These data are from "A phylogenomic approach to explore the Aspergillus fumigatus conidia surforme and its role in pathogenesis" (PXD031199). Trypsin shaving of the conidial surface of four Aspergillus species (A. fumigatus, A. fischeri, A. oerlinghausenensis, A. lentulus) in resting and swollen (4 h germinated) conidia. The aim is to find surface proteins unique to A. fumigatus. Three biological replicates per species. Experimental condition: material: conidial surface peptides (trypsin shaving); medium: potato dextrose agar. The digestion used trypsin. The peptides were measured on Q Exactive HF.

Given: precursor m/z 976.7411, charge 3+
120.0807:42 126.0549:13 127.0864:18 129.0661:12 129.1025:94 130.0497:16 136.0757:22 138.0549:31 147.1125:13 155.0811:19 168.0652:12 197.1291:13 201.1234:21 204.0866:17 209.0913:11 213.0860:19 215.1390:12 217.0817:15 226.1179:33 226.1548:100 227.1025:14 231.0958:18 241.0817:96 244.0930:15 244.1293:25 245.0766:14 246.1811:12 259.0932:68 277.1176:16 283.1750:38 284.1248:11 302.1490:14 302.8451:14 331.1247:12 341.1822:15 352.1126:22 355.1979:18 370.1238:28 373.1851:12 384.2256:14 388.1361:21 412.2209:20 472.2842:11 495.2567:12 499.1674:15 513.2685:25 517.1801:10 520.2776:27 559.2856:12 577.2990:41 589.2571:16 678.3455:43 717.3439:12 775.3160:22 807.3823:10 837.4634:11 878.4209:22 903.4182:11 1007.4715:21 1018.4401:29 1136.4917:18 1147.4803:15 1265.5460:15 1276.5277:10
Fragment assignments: 120.0807 is immonium F, 226.1179 is b2-H2O, 227.1025 is b2-NH3, 244.1293 is b2, 277.1176 is y2-H2O, 283.1750 is int GPK, 302.1490 is int PFG, 341.1822 is b3, 355.1979 is int PKE, 370.1238 is int EEE-H2O, 373.1851 is int PFGA, 384.2256 is int TGPK, 388.1361 is int EEE, 520.2776 is y4, 559.2856 is y5-H2O, 577.2990 is y5, 589.2571 is int PFGATD, 678.3455 is y6, 717.3439 is b7, 807.3823 is y7, 878.4209 is y8, 903.4182 is b9, 1007.4715 is y9, 1018.4401 is b10, 1136.4917 is y10, 1147.4803 is b11, 1265.5460 is y11, 1276.5277 is b12
Proposed sequence: DKPFGATDADEEEEEEEEAETGPKEF - secure
Theoretical neutral mass: 2927.1992 Da | Precursor error: +0.8 ppm | Share of listed intensity explained: 41% | Backbone bonds with an ion: 15 of 25 | Precursor neutral mass: 2927.201 Da | Order taken from the database: D1-K2, F4-T7, D8-A9, P23-F26